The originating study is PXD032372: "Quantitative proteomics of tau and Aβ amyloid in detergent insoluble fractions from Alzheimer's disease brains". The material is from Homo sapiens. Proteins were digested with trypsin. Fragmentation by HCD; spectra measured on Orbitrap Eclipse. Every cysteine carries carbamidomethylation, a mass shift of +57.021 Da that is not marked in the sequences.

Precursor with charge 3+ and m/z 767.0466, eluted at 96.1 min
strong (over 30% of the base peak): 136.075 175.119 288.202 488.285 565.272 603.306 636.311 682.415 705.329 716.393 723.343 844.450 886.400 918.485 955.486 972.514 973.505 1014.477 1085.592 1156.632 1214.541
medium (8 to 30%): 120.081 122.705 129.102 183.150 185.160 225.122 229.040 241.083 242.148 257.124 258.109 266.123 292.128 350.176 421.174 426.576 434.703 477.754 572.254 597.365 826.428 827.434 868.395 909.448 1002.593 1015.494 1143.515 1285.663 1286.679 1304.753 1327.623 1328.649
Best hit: HQADIASYQEAIQQLDAELR
Probability correct: 0.99
Modified residues: none | Theoretical neutral mass: 2298.1240 Da | Mass error: -2.6 ppm | Backbone bonds with an ion: 15 of 19 | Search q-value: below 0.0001 | Stretches of unproven order: H1-Q2, A3-I5, A17-E18
Peak assignments: 136.075 (immonium Y); 175.119 (y1+); 242.148 (internal IQ); 257.124 (internal QQ); 258.109 (internal QE); 266.123 (b2+); 288.202 (y2+); 292.128 (internal YQ); 421.174 (internal YQE); 434.703 (b8-H2O++); 477.754 (y8-H2O++); 488.285 (y4+); 565.272 (b5+); 572.254 (b10++); 603.306 (y5+); 636.311 (b6+); 705.329 (b7-H2O+); 716.393 (y6+); 723.343 (b7+); 826.428 (y7-H2O+); 827.434 (y7-NH3+); 844.450 (y7+); 868.395 (b8-H2O+); 886.400 (b8+); 955.486 (y8-NH3+); 972.514 (y8+); 1014.477 (b9+); 1085.592 (y9+); 1143.515 (b10+); 1156.632 (y10+); 1214.541 (b11+); 1285.663 (y11+); 1327.623 (b12+)